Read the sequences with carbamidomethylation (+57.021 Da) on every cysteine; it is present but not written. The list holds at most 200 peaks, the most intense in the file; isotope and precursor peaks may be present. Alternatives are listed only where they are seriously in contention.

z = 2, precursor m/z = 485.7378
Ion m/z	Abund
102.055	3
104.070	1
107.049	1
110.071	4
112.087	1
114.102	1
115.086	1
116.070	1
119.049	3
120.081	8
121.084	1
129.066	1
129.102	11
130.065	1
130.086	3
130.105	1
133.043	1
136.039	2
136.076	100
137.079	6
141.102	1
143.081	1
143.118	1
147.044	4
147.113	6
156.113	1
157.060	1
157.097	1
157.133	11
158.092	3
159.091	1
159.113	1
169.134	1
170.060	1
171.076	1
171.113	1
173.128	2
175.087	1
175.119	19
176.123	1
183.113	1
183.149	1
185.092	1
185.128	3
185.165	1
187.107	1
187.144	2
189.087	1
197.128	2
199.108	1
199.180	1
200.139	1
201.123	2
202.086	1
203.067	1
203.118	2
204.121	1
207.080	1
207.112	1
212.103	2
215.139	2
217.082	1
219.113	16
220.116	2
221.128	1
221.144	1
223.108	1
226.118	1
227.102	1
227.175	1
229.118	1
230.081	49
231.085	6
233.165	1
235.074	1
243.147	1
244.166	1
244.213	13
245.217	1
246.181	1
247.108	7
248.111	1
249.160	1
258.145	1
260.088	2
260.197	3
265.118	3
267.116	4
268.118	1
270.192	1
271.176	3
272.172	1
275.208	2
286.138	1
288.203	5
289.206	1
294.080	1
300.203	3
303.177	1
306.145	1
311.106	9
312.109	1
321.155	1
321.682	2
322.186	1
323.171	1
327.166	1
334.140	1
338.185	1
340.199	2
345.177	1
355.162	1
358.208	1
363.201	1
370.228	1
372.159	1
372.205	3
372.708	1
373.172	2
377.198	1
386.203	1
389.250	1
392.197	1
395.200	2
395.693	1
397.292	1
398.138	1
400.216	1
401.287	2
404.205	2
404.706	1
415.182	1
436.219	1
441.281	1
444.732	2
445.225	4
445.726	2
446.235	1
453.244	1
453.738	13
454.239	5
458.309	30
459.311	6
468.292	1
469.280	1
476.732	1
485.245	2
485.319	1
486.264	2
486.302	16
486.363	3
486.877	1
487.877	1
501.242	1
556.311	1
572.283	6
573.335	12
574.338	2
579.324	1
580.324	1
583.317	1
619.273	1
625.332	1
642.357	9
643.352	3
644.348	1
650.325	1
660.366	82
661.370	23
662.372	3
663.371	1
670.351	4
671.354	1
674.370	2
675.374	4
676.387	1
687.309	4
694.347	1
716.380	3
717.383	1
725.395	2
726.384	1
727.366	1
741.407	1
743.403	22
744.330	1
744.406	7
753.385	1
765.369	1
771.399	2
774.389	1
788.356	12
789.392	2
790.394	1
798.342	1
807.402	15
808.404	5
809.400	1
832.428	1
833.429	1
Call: YM[+15.9949]SDGLLR 99%
Mods: oxidation on M2; Elemental formula: C41H67N11O14S; Precursor error: +2.1 ppm; Bond coverage: 7 of 7; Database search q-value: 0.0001; Protein: aspartyl aminopeptidase (EHI_106690, C4MBI8); Observed mass: 969.461 Da
Explained peaks: imm R-NH3 at 112.087, imm Y at 136.076, imm Y 13C at 137.079, internal GL-CO at 143.118, y(1)-NH3 at 158.092, internal GL at 171.113, y(1) at 175.119, y(1) 13C at 176.123, internal LL-CO at 199.180, internal SD at 203.067, internal M[+15.9949]S-CO at 207.080, y(4)-NH3++ at 221.144, internal LL at 227.175, internal M[+15.9949]S at 235.074, b(2)-CH4SO at 247.108, b(2)-CH4SO 13C at 248.111, internal SDG at 260.088, y(2)-H2O at 270.192, y(2)-NH3 at 271.176, internal DGL at 286.138, y(2) at 288.203, y(2) 13C at 289.206, b(2) at 311.106, b(2) 13C at 312.109, y(6)-H2O++ at 321.682, y(6)-H2O++ 13C at 322.186, b(3)-CH4SO at 334.140, y(7)-CH4SO++ at 372.205, y(7)-CH4SO++ 13C at 372.708, internal SDGL at 373.172, y(7)-H2O++ at 395.200, y(7)-NH3++ at 395.693, b(3) at 398.138, y(3) at 401.287, y(7)++ at 404.205, y(7)++ 13C at 404.706, y(4)-NH3 at 441.281, parent-CH4SO++ at 453.738, parent-CH4SO++ 13C at 454.239, y(4) at 458.309, y(4) 13C at 459.311, parent-H2O++ at 476.732, y(5)-NH3 at 556.311, y(5) at 573.335, y(5) 13C at 574.338, b(6)-CH4SO at 619.273, y(6)-H2O at 642.357, y(6) at 660.366, y(6) 13C at 661.370, y(6) 13C2 at 662.372, y(6) 13C3 at 663.371, y(7)-CH4SO at 743.403, y(7)-CH4SO 13C at 744.406, y(7)-H2O at 789.392, y(7)-H2O 13C at 790.394, y(7) at 807.402, y(7) 13C at 808.404, y(7) 13C2 at 809.400

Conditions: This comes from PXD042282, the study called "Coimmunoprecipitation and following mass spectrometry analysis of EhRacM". Species sampled: Entamoeba histolytica HM-1:IMSS. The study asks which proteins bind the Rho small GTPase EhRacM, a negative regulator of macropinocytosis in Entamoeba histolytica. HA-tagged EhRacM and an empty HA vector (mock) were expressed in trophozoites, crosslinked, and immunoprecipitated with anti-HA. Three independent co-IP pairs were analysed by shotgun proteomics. The proteins had been digested by trypsin. The instrument was Orbitrap Fusion Lumos.